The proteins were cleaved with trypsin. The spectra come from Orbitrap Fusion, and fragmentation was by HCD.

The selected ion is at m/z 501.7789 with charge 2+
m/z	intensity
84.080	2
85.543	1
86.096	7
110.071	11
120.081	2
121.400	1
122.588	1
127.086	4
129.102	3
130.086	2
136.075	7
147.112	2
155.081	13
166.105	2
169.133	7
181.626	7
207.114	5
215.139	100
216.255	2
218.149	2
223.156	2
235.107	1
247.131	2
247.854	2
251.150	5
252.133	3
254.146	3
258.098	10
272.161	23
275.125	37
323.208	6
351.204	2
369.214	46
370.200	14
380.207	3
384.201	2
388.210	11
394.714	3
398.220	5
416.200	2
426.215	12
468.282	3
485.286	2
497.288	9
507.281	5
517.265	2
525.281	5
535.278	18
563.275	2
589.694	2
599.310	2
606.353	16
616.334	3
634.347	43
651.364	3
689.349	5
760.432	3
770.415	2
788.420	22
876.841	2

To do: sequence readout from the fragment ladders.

Since the precursor at m/z 501.7789 has charge 2+, its neutral mass is 1001.543 Da.

y-ion ladder, read starting at the C-terminus, from H2O plus a proton (19.018):
y2 215.139: +196.121 = possibly P + V (order not shown)
y3 272.161: +57.022 = G
y4 369.214: +97.053 = P
y5 468.282: +99.068 = V
From the last y ion to the whole peptide (MH+): 534.27 = a gap, left open

Series: b; read from: N-terminus; start: a proton (1.007):
b2 275.125: +274.118 = tentatively H + H
b3 388.210: +113.085 = L/I
b4 535.278: +147.068 = F
b5 634.347: +99.069 = V
b7 788.420: +154.073 = possibly G + P (order not shown)
Interval from the last b ion to the full peptide (MH+ less H2O): 196.12 = possibly P + V (order not shown)

From these steps alone: {274.118}LFVPG{196.121}. Mass does not tell L from I, so L stands for either.

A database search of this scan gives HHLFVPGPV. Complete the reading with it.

274.118: HH, 274.118 by calculation
196.121: PV, 196.121 by calculation
Whole peptide: calculated 1001.545 Da, measured 1001.543.

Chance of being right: 0.99
Ions assigned:
215.139 → y2
369.214 → y4
634.347 → b5
275.125 → b2
272.161 → y3
788.420 → b7
535.278 → b4
606.353 → a5
370.200 → b3-H2O
155.081 → internal-PG
110.071 → immonium H
388.210 → b3
497.288 → internal-HLFV
86.096 → immonium L/I
507.281 → a4
251.150 → internal-HL
398.220 → internal-HLF
127.086 → internal-PG-CO
616.334 → b5-H2O
760.432 → a7
252.133 → internal-PGP
468.282 → y5
394.714 → b7²⁺
120.081 → immonium F
247.131 → a2
517.265 → b4-H2O
351.204 → y4-H2O
770.415 → b7-H2O
223.156 → internal-HL-CO